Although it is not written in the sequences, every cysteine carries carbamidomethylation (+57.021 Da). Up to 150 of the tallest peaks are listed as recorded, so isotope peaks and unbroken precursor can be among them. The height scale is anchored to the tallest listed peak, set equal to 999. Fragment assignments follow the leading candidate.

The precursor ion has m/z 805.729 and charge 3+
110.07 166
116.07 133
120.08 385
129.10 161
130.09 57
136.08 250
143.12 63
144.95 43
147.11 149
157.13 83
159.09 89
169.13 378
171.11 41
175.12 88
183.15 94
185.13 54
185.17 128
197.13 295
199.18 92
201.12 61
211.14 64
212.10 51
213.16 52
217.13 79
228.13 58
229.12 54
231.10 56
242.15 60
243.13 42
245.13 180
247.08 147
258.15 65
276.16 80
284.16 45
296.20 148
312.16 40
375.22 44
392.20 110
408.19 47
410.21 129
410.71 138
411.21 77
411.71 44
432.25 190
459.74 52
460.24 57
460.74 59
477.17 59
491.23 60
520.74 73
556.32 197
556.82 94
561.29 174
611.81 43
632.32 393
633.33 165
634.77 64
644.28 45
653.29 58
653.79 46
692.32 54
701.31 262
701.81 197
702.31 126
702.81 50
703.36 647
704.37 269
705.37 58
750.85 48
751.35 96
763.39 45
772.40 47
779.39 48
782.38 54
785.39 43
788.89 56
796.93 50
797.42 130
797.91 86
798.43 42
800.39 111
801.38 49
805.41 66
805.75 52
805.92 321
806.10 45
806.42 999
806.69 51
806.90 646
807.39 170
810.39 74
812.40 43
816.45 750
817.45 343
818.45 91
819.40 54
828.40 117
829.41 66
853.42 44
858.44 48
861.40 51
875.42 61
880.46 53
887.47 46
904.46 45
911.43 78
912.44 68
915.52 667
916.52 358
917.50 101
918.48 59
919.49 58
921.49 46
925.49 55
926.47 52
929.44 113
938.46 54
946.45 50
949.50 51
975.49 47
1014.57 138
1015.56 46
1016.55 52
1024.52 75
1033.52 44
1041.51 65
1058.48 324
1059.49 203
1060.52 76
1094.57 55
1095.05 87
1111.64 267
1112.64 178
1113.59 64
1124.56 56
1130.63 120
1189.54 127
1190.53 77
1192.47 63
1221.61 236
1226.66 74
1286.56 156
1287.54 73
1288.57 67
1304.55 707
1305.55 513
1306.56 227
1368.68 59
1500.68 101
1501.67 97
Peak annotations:
mz,ion
147.11,y1
276.16,y2
375.22,y3
432.25,y4
561.29,y5
632.32,y6
703.36,y7
816.45,y8
915.52,y9
1014.57,y10
1111.64,y11
556.32,y11++
1226.66,y12
211.14,b2
828.40,b7
929.44,b8
1058.48,b9
1189.54,b10
1304.55,b11
1500.68,b13
129.10,y1-H2O
130.09,y1-NH3
258.15,y2-H2O
785.39,y15-H2O++
810.39,b7-H2O
911.43,b8-H2O
183.15,a2
157.13,internal IA-CO
169.13,internal PV-CO
185.13,internal IA
185.17,internal VI-CO
197.13,internal PV
201.12,internal VE-CO
213.16,internal VI
217.13,internal PF-CO
229.12,internal VE
231.10,internal TE
245.13,internal PF
247.08,internal MD
296.20,internal PVV
312.16,internal DPV
408.19,internal PFY
477.17,internal TEMD
120.08,imm F
136.08,imm Y
556.82,y11++ M+1
633.33,y6 M+1
704.37,y7 M+1
705.37,y7 M+2
817.45,y8 M+1
912.44,b8-H2O M+1
916.52,y9 M+1
1059.49,b9 M+1
1112.64,y11 M+1
1305.55,b11 M+1
Candidate: IPFYGSYTEMDPVVIAAEGVEK (high, 98%)
PTMs: none | Molecular formula: C111H167N23O35S | Calculated monoisotopic mass: 2414.1716 Da | Intensity explained: 54% | Bonds covered: 16 of 21 | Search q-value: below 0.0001 | Neutral mass: 2414.165 Da | Residues the ladder does not order: I1-P2, F3-Y7

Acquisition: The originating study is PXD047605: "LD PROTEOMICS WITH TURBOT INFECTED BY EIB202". The analysed material came from Scophthalmus maximus. Experimental condition: material: liver lipid droplets; time: 48 hours post-injection; treatment: PBS injection (control). Digestion was done with trypsin. Fragmentation by HCD; spectra measured on Q Exactive HF.